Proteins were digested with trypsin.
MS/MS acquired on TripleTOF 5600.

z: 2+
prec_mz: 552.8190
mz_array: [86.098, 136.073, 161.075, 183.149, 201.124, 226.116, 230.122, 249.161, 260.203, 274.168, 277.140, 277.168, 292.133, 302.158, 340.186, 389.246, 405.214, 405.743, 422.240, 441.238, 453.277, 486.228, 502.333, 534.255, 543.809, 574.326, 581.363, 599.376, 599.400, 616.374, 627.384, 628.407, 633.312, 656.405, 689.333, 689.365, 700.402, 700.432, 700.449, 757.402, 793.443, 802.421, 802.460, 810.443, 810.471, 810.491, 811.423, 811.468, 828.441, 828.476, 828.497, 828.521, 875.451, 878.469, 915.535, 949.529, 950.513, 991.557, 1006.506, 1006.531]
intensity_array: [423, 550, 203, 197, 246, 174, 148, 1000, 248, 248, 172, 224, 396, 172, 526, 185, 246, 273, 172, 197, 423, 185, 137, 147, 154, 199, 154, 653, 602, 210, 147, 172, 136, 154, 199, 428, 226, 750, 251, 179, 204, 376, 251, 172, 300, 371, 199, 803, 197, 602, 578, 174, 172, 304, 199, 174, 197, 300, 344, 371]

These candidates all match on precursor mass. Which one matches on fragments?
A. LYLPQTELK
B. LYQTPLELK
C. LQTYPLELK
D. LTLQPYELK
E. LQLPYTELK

Answer: B
Matched fragment ions of the b and y series: 3 for A, 7 for B, 4 for C, 2 for D and 2 for E.

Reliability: near certain
Matched peaks: 86.098 imm. L/I; 136.073 imm. Y; 249.161 a2; 260.203 y2; 389.246 y3; 405.214 b3; 405.743 y7-H2O^2; 441.238 TPLE internal; 453.277 PLEL internal; 502.333 y4; 543.809 parent-H2O^2; 581.363 y5-H2O; 599.376 y5; 700.432 y6; 810.471 y7-H2O; 811.468 y7-NH3; 828.476 y7; 991.557 y8